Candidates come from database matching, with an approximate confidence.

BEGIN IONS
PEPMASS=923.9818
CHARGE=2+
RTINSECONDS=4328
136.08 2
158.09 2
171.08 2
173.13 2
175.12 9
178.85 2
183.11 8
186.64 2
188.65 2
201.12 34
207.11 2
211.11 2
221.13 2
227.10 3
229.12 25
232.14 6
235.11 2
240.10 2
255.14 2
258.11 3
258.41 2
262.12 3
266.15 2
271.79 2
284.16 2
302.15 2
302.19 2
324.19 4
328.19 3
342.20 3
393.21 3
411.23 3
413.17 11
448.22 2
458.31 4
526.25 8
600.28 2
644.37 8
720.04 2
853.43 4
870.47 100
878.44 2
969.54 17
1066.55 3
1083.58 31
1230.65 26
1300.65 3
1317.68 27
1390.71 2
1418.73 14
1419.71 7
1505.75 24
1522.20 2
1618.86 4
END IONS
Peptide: EVLSTSFNVPEE[Carbamidomethyl]LLGR
Probability: 85%
Modified residues: carbamidomethylation on E12 | Molecular formula: C81H131N21O28 | Stretches of unproven order: E1-V2, P10-E11
Peak labels:
y1-NH3	158.09
y1	175.12
a2	201.12
int. SF-CO	207.11
b2-H2O	211.11
int. PE	227.10
b2	229.12
y2	232.14
int. SF	235.11
int. FN	262.12
b3-H2O	324.19
b3	342.20
b4-H2O	411.23
int. PEE[Carbamidomethyl]	413.17
int. SFNV	448.22
y4	458.31
int. PEE[Carbamidomethyl]L	526.25
y5	644.37
y7	870.47
y8	969.54
y9-NH3	1066.55
y9	1083.58
y10	1230.65
y11-NH3	1300.65
y11	1317.68
y12	1418.73
y13	1505.75
y14	1618.86

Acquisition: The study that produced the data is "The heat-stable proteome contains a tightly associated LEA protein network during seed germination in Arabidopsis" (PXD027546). The analysed material came from Arabidopsis thaliana. Sample details: strain: Col-0; genotype: wild type; extract: heat-stable protein fraction. For digestion, trypsin was used. The peptide ions were fragmented by HCD; the mass spectrometer was Q Exactive HF.